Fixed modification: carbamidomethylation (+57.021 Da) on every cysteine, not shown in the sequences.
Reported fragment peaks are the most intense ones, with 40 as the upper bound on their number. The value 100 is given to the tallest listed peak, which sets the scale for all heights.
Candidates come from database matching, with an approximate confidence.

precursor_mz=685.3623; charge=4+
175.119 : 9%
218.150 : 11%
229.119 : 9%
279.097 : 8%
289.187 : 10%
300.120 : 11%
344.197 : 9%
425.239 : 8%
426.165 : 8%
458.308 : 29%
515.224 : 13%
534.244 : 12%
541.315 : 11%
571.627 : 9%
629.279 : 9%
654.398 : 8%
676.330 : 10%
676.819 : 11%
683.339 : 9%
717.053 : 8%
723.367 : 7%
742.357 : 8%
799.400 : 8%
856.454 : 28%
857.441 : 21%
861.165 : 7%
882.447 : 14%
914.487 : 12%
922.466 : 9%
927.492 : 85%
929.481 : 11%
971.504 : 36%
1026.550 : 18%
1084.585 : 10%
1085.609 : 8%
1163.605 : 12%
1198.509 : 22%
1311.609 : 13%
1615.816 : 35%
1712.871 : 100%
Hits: {"KPIAMLSDAVPSDSELLGHMMIIAAK": "90%"}
Modified residues: none; Elemental formula: C120H204N30O36S3; Bond coverage: 11 of 25; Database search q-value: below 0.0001; From protein: HIT domain-containing protein (g.10956, A0A1B6FZC2); Location: 85-110; Observed mass: 2737.420 Da
Explained peaks:
175.119 : 9% unassigned
218.150 : 11% y2
229.119 : 9% unassigned
279.097 : 8% unassigned
289.187 : 10% y3
300.120 : 11% internal-PSD
344.197 : 9% unassigned
425.239 : 8% unassigned
426.165 : 8% unassigned
458.308 : 29% unassigned
515.224 : 13% unassigned
534.244 : 12% unassigned
541.315 : 11% b5
571.627 : 9% y16+++
629.279 : 9% internal-PSDSEL
654.398 : 8% b6
676.330 : 10% unassigned
676.819 : 11% unassigned
683.339 : 9% unassigned
717.053 : 8% unassigned
723.367 : 7% unassigned
742.357 : 8% unassigned
799.400 : 8% y15-H2O++
856.454 : 28% b8
857.441 : 21% unassigned
861.165 : 7% unassigned
882.447 : 14% unassigned
914.487 : 12% y8
922.466 : 9% unassigned
927.492 : 85% b9
929.481 : 11% unassigned
971.504 : 36% y9
1026.550 : 18% b10
1084.585 : 10% y10
1085.609 : 8% unassigned
1163.605 : 12% unassigned
1198.509 : 22% unassigned
1311.609 : 13% unassigned
1615.816 : 35% y15
1712.871 : 100% y16

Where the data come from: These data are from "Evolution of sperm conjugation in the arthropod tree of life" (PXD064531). Experimental condition: organism: Cuerna striata; material: spermatostyles (pooled from several males); extract: SDS-PAGE gel slice, in-gel tryptic digest; fraction: gel slice 4. Digestion protease: trypsin. Source instrument: Orbitrap Fusion Lumos.